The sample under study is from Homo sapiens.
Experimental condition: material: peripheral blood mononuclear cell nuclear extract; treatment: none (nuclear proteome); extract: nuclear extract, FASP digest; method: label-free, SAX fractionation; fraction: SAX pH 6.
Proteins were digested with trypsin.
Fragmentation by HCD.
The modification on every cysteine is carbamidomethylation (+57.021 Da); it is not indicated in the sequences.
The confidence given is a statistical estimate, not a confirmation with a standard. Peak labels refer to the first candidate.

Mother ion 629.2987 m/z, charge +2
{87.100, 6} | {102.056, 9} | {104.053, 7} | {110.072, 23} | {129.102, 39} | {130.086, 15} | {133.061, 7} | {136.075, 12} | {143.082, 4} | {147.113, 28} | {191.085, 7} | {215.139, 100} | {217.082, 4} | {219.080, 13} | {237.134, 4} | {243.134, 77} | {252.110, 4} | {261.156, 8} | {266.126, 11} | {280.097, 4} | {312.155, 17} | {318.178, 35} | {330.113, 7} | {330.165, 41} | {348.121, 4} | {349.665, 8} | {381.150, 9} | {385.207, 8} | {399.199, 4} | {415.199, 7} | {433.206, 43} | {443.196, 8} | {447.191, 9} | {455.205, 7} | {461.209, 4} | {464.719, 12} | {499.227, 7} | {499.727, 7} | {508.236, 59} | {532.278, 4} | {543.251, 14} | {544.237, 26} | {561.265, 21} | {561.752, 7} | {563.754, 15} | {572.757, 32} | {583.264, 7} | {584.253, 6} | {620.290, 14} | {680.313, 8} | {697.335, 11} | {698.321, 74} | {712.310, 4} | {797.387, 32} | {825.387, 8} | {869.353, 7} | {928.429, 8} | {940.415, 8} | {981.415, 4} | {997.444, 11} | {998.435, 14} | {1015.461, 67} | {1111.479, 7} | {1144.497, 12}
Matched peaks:
147.113  y1
261.156  y2
318.178  y3
433.206  y4
561.265  y5
698.321  y6
349.665  y6^2
797.387  y7
399.199  y7^2
928.429  y8
464.719  y8^2
1015.461  y9
508.236  y9^2
1144.497  y10
572.757  y10^2
243.134  b2
330.165  b3
461.209  b4
697.335  b6
825.387  b7
940.415  b8
997.444  b9
499.227  b9^2
1111.479  b10
129.102  y1-H2O
130.086  y1-NH3
544.237  y5-NH3
998.435  y9-NH3
499.727  y9-NH3^2
563.754  y10-H2O^2
312.155  b3-H2O
443.196  b4-H2O
215.139  a2
620.290  p-H2O^2
191.085  internal SM-CO
217.082  internal ES
219.080  internal SM
237.134  internal VH
266.126  internal HQ
330.113  internal ESM-H2O
348.121  internal ESM
381.150  internal HQN(deam)
447.191  internal ESMV
455.205  internal SMVH
102.056  Imm-E
104.053  Imm-M
110.072  Imm-H
Candidate sequences:
1) IESMVHQN(deam)GNK - 99%
Modifications: deamidation on N8
Elemental formula: C51H84N16O19S
Matched intensity: 90%
Cleavages seen: 10 of 10
Source protein: GTPase IMAP family member 8 (GIMAP8, Q8ND71)
Location: 419-429
Protein's organism: Homo sapiens
Neutral mass: 1256.583 Da